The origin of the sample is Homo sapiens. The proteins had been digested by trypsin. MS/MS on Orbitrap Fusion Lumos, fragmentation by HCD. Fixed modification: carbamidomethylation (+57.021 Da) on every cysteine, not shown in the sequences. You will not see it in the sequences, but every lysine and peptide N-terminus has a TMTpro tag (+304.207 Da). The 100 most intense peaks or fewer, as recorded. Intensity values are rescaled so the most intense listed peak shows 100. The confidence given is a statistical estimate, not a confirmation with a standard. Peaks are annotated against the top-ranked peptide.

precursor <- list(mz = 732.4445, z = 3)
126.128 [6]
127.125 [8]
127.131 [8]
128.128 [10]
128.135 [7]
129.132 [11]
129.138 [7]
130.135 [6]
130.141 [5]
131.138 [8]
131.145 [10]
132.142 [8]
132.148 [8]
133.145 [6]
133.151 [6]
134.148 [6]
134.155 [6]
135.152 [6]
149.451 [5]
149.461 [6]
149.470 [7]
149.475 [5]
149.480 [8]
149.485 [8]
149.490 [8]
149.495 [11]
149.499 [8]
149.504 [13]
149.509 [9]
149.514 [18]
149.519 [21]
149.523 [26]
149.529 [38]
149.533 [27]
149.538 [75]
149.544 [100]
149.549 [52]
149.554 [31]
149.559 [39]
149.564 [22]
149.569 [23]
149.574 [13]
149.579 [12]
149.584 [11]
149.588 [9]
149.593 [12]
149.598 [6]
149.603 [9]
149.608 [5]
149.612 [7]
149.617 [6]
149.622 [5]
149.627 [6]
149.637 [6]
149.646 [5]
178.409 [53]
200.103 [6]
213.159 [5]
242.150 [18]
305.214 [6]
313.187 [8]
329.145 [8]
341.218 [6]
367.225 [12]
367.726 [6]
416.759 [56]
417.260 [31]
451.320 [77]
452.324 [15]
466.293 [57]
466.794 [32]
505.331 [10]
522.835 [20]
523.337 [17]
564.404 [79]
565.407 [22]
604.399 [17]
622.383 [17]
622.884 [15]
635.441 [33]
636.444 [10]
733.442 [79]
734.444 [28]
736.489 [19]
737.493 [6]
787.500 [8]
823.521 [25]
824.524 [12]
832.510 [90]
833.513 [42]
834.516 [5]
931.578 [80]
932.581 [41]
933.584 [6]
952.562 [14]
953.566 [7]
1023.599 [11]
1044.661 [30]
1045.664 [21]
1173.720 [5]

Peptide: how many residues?
The peptide has 15 residues.

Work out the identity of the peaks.
y1	451.320
y2	564.404
y3	635.441
y4	736.489
y5	823.521
y6	952.562
y7	1023.599
b2	505.331
b3	604.399
b5	832.510
b6	931.578
b7	1044.661
internal LQA	313.187
internal QAE	329.145
internal VLQ	341.218
whole tag	305.214
reporter	126.128
reporter	127.125
reporter	127.131
reporter	128.128
reporter	128.135
reporter	129.132
reporter	129.138
reporter	130.135
reporter	130.141
reporter	131.138
reporter	131.145
reporter	132.142
reporter	132.148
reporter	133.145
reporter	133.151
reporter	134.148
reporter	134.155
reporter	135.152
y1 M+1	452.324
y2 M+1	565.407
y3 M+1	636.444
y4 M+1	737.493
y5 M+1	824.524
b5 M+1	833.513
b5 M+2	834.516
b6 M+1	932.581
b6 M+2	933.584
y6 M+1	953.566
b7 M+1	1045.664

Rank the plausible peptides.
SLVEVVLQAESTALK [99%]

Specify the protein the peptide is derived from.
DIS3-like exonuclease 2 (DIS3L2, Q8IYB7), residues 838 to 852.

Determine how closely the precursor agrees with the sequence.
Theory gives m/z 732.4429; the error is then +2.1 ppm.

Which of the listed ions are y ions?
y1, y2, y3, y4, y5, y6 and y7.

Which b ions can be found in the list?
b2, b3, b5, b6 and b7.